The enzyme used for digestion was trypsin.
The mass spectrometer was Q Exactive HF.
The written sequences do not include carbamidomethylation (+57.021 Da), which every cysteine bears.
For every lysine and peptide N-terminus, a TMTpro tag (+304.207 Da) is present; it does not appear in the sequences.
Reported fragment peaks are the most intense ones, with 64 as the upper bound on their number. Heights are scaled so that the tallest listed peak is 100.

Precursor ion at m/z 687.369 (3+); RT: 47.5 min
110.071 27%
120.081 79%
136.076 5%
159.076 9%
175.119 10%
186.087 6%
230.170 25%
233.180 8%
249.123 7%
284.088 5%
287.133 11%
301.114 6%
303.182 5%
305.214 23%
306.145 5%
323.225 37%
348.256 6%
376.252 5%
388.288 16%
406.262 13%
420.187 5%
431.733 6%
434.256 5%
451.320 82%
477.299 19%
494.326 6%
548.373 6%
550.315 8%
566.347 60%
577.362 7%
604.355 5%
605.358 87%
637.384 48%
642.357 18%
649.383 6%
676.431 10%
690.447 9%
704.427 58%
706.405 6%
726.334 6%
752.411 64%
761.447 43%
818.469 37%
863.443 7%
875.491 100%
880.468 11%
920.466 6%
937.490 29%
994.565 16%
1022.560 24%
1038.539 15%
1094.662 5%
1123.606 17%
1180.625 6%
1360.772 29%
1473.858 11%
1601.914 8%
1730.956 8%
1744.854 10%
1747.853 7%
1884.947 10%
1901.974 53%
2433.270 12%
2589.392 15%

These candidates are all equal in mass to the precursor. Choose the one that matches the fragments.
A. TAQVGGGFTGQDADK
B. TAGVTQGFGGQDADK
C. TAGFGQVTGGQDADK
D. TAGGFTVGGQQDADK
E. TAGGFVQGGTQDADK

The answer is A. Ion types: b and y; matched: 17 for A, 10 for B, 10 for C, 8 for D and 10 for E.

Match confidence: very strong, 99%
Annotated peaks: 875.491 (b7), 605.358 (b3), 451.320 (y1), 120.081 (imm F), 752.411 (y4), 566.347 (y2), 704.427 (b4), 637.384 (y3), 761.447 (b5), 818.469 (b6), 937.490 (y6), 1022.560 (b8), 305.214 (cleaved tag), 477.299 (b2), 1123.606 (b9), 994.565 (a8), 1038.539 (y7), 406.262 (b1), 880.468 (y5), 287.133 (int. TGQ), 676.431 (a4), 159.076 (int. TG), 577.362 (a3), 863.443 (y5-NH3), 249.123 (int. FT), 186.087 (int. GQ), 301.114 (int. GQD), 1180.625 (b10), 920.466 (y6-NH3), 431.733 (y5-H2O²⁺), 306.145 (int. GFT)